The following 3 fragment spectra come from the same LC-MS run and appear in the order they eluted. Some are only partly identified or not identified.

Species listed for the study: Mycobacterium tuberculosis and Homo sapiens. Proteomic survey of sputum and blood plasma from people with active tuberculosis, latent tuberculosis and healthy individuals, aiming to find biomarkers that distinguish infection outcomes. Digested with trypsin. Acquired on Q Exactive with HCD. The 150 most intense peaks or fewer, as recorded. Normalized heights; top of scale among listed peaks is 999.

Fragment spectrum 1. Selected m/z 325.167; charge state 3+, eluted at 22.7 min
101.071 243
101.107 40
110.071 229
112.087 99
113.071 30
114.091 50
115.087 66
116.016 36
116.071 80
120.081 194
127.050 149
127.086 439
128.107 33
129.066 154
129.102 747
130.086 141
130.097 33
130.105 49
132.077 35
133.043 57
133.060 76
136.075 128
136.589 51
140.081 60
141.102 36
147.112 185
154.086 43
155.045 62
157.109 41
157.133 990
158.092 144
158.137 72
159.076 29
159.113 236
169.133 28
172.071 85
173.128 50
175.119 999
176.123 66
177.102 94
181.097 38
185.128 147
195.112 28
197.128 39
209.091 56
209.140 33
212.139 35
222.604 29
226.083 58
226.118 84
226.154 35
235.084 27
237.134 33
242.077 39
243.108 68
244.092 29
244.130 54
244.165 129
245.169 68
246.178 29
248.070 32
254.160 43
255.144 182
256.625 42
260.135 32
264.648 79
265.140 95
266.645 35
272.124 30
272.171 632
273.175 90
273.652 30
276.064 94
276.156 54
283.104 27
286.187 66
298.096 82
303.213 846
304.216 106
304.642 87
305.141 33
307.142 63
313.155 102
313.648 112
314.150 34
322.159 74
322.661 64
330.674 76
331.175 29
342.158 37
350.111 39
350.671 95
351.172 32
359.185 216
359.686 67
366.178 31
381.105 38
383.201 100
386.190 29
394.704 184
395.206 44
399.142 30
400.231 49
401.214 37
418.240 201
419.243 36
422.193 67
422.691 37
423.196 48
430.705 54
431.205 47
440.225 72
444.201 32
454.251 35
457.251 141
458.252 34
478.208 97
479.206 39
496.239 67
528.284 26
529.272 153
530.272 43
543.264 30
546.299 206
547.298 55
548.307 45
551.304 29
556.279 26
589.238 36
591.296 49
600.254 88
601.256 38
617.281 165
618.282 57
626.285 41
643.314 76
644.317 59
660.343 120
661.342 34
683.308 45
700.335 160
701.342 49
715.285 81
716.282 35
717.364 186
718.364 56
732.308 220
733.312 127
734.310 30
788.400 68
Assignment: IKDC[+57.0215]GQPR (confidence 0.99)
Bonds covered: 7 of 7
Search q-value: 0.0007
Protein: Complement C1r subcomponent (C1R, P00736)
Residues: 373-380
Organism: Homo sapiens
Observed mass: 972.479 Da
Peak annotations:
immonium Q 101.071
immonium K 101.107
immonium R-NH3 112.087
immonium C(cam) 133.043
y2++ 136.589
y1-H2O 157.109
y1-NH3 158.092
y1 175.119
y1 isotope 176.123
y2-H2O 254.160
y2-NH3 255.144
y2 272.171
y2 isotope 273.175
y3-NH3 383.201
y3 400.231
y7-NH3++ 422.193
y7-NH3++ isotope 422.691
y7++ 430.705
y7++ isotope 431.205
y4-NH3 440.225
y4 457.251
y4 isotope 458.252
y5-NH3 600.254
y5-NH3 isotope 601.256
y5 617.281
y5 isotope 618.282
y6-NH3 715.285
y6 732.308
y6 isotope 733.312
y6 2nd isotope 734.310

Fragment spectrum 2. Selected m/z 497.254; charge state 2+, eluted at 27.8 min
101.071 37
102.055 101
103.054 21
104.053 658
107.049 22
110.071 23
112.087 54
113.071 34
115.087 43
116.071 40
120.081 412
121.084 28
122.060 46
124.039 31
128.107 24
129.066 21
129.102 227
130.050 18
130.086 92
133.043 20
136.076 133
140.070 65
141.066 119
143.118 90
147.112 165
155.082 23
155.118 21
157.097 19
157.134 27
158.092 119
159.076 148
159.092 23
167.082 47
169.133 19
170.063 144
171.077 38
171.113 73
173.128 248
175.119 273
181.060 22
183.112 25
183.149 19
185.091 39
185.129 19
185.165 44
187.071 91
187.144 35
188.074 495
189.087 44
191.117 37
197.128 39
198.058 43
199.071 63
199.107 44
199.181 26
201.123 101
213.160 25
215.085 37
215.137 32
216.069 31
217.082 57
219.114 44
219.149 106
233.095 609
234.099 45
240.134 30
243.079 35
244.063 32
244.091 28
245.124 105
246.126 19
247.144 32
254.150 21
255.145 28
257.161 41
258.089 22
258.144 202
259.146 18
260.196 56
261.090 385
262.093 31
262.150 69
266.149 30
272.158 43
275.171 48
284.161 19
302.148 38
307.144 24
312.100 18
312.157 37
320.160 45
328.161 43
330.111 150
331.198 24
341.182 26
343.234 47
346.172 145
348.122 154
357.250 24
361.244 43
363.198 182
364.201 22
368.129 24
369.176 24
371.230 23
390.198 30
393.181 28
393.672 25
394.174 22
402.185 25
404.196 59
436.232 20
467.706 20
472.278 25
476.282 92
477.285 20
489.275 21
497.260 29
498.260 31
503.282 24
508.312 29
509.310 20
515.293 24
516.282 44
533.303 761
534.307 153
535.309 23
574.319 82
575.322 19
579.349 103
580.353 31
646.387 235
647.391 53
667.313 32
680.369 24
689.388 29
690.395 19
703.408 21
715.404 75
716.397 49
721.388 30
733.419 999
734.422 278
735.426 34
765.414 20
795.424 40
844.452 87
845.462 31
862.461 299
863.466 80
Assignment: MESLGITSR (confidence 0.99)
Bonds covered: 8 of 8
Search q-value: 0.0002
Protein: Complement component C8 alpha chain (C8A, P07357)
Residues: 362-370
Organism: Homo sapiens
Observed mass: 992.493 Da
Peak annotations:
immonium E 102.055
immonium M 104.053
immonium R-NH3 112.087
int(LG-CO) 143.118
y1-NH3 158.092
int(TS-H2O) 171.077
int(LG) 171.113
int(SL-CO) 173.128
y1 175.119
int(SL-H2O) 183.112
int(IT-CO) 187.144
int(TS) 189.087
int(IT-H2O) 197.128
int(ES-H2O) 199.071
int(SL) 201.123
int(IT) 215.137
int(ES) 217.082
a2 233.095
a2 isotope 234.099
int(SLG-H2O) 240.134
b2-H2O 243.079
y2-NH3 245.124
y2-NH3 isotope 246.126
int(GIT-H2O) 254.150
int(SLG) 258.144
int(SLG) isotope 259.146
b2 261.090
b2 isotope 262.093
y2 262.150
int(GIT) 272.158
b3-H2O 330.111
y3-NH3 346.172
b3 348.122
y3 363.198
y3 isotope 364.201
int(SLGI) 371.230
y4 476.282
y4 isotope 477.285
y5-H2O 515.293
y5-NH3 516.282
y5 533.303
y5 isotope 534.307
y5 2nd isotope 535.309
y6 646.387
y6 isotope 647.391
y7-H2O 715.404
y7-NH3 716.397
y7 733.419
y7 isotope 734.422
y7 2nd isotope 735.426
y8-H2O 844.452
y8-H2O isotope 845.462
y8 862.461
y8 isotope 863.466

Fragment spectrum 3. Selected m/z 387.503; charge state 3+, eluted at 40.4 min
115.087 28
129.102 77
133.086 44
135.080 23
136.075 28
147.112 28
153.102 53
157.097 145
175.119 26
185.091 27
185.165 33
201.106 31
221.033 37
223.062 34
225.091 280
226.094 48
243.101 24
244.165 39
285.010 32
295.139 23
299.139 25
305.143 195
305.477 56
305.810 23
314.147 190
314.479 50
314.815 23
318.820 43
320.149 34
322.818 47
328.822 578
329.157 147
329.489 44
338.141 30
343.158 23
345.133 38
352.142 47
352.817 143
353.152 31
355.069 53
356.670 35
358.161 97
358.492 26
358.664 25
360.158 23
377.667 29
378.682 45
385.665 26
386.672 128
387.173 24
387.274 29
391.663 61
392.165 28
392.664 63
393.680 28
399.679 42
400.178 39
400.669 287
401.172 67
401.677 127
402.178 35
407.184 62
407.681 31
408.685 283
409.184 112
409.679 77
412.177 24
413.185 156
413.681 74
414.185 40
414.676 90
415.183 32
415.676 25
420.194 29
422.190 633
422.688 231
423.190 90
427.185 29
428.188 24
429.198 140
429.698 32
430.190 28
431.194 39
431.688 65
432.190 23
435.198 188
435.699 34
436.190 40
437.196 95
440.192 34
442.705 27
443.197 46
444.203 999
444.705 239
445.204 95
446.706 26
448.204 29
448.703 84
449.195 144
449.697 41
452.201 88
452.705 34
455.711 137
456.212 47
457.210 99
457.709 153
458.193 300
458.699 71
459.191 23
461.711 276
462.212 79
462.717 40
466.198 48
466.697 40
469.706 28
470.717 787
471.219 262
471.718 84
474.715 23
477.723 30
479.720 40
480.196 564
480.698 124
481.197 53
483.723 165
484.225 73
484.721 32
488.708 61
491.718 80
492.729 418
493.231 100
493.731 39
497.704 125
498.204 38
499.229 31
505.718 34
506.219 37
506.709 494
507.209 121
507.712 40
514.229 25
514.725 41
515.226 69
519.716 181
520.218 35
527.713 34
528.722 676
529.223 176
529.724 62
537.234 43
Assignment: SDVM[+15.9949]YTDWK (confidence 0.80)
Observed mass: 1159.487 Da
Peak annotations:
y1-H2O 129.102
immonium Y 136.075
y1 147.112
y7+++ 320.149
y5++ 356.670
y8+++ 358.492
y6++ 430.190
y3-NH3 431.194
y7-H2O++ 470.717
y7-H2O++ isotope 471.219
y7-H2O++ 2nd isotope 471.718
y7++ 479.720
y8-NH3++ 528.722
y8-NH3++ isotope 529.223
y8-NH3++ 2nd isotope 529.724
y8++ 537.234